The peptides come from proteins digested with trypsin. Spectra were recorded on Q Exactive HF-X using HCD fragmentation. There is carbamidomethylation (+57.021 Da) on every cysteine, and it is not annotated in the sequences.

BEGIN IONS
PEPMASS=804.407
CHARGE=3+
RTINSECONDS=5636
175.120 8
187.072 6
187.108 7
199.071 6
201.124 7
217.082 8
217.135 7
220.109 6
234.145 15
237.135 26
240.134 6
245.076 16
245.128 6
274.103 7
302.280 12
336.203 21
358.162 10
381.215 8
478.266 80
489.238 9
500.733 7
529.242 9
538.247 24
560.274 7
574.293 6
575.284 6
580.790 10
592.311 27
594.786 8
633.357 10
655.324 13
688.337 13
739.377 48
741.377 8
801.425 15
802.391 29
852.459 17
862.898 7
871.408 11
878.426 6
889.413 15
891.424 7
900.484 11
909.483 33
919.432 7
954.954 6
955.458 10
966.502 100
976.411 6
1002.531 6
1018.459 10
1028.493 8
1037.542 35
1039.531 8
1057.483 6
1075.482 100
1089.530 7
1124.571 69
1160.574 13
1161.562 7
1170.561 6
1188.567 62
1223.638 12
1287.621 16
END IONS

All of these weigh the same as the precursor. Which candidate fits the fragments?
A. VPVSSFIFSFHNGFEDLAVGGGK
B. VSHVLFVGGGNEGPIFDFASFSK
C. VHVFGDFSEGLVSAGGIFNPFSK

C
Series b and y, matched ions: 0 for A, 4 for B and 23 for C.

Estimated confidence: 99%
Fragment annotation: y9 at 966.50, b10 at 1075.48, y4 at 478.27, y11 at 1124.57, b11 at 1188.57, y6 at 739.38, y10 at 1037.54, y8 at 909.48, b7 at 802.39, y5 at 592.31, b2 at 237.14, b10++ at 538.25, b3 at 336.20, y7 at 852.46, b12 at 1287.62, b8 at 889.41, y2 at 234.15, a11 at 1160.57, b6 at 655.32, y12 at 1223.64, b8-H2O at 871.41, b9 at 1018.46, b10-H2O++ at 529.24, int. SE at 217.08, y3 at 381.22, b11++ at 594.79, b9-H2O++ at 500.73, int. SEG at 274.10, int. PF-CO at 217.14, int. VS at 187.11, b21++ at 1089.53, b10-H2O at 1057.48, y5-NH3 at 575.28, int. SE-H2O at 199.07, y5-H2O at 574.29, int. EG at 187.07, b11-H2O at 1170.56, int. PF at 245.13